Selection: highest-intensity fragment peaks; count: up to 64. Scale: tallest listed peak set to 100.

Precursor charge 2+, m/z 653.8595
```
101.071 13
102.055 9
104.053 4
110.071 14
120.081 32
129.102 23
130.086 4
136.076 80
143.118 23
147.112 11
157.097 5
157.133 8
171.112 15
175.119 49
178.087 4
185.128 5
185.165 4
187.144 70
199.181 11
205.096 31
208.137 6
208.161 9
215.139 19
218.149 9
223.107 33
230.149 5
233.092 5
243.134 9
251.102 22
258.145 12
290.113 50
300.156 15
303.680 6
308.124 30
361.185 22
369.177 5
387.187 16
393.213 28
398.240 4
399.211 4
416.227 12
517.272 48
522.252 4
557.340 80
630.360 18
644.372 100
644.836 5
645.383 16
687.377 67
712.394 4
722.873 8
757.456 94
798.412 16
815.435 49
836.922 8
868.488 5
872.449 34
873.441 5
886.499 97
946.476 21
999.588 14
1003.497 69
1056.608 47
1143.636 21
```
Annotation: immonium E at 102.055, immonium Y at 136.076, int(GL-CO) at 143.118, int(GL) at 171.112, y_1+ at 175.119, int(TI-CO) at 187.144, int(TI) at 215.139, a_2+ at 223.107, b_2-H2O+ at 233.092, int(LE) at 243.134, b_2+ at 251.102, int(SGL) at 258.145, b_3-H2O+ at 290.113, int(GLE) at 300.156, b_3+ at 308.124, int(SGLE) at 387.187, y_5+ at 557.340, y_6+ at 644.372, y_7+ at 757.456, y_8-H2O+ at 868.488, y_8+ at 886.499, y_9+ at 999.588, y_10+ at 1056.608, y_11+ at 1143.636
Leading candidate: YSGLELSPATIR, 0.90
Modified residues: none
Molecular formula: C58H95N15O19
Calculated mass: 1305.6929 Da
Explained intensity: 58%
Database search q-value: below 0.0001
Order not shown by the fragments: P8-I11

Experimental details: The sample is from Burkholderia sp. H5.7(2011). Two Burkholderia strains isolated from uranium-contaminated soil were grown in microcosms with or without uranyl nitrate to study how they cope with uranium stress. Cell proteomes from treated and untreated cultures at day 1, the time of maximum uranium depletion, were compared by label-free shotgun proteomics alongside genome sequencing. Conditions of this sample: strain: SRS-46; genome: SAMN08567954; material: cells; treatment: uranyl nitrate; dose: 1000 µM uranium; time: 1 day; medium: 4 M medium with 0.04% yeast extract. Cleaved with trypsin. Instrument for these spectra: Q Exactive.